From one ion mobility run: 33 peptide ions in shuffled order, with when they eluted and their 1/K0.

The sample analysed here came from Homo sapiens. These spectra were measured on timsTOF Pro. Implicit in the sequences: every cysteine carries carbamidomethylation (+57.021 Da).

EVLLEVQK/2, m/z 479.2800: 41.2 min, 1/K0 0.839
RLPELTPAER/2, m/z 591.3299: 34.3 min, 1/K0 0.905
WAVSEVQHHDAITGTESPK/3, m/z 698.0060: 39.2 min, 1/K0 0.922
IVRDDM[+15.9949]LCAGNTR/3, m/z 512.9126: 25.3 min, 1/K0 0.778
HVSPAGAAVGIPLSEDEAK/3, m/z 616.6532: 48.6 min, 1/K0 0.967
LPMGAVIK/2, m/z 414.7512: 43.8 min, 1/K0 0.767
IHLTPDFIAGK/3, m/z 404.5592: 54.0 min, 1/K0 0.773
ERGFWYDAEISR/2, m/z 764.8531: 51.7 min, 1/K0 1.000
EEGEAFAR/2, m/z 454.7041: 20.7 min, 1/K0 0.800
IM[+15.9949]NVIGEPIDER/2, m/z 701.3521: 48.1 min, 1/K0 0.977
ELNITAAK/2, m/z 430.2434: 30.2 min, 1/K0 0.776
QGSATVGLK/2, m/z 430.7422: 18.5 min, 1/K0 0.793
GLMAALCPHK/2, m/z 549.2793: 40.0 min, 1/K0 0.895
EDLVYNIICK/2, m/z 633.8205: 65.2 min, 1/K0 0.931
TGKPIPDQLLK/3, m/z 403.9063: 39.9 min, 1/K0 0.766
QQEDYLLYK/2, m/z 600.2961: 45.5 min, 1/K0 0.947
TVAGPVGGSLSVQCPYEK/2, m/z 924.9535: 52.3 min, 1/K0 1.109
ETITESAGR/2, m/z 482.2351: 18.3 min, 1/K0 0.792
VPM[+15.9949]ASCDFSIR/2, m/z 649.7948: 44.5 min, 1/K0 0.934
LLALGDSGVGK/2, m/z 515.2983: 46.7 min, 1/K0 0.860
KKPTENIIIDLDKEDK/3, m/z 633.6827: 38.9 min, 1/K0 0.893
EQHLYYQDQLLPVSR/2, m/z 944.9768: 57.0 min, 1/K0 1.142
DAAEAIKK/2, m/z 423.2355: 3.2 min, 1/K0 0.764
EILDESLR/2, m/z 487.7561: 43.8 min, 1/K0 0.851
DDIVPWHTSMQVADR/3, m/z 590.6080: 60.2 min, 1/K0 0.815
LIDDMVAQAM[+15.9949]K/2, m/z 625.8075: 48.0 min, 1/K0 0.927
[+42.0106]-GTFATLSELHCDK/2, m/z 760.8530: 61.5 min, 1/K0 1.064
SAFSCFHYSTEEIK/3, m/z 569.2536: 49.9 min, 1/K0 0.890
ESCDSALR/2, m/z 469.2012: 13.0 min, 1/K0 0.797
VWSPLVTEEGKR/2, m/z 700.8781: 43.8 min, 1/K0 0.992
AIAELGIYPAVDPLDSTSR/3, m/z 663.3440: 83.5 min, 1/K0 0.862
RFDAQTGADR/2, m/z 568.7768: 14.5 min, 1/K0 0.846
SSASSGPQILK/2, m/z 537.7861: 28.9 min, 1/K0 0.853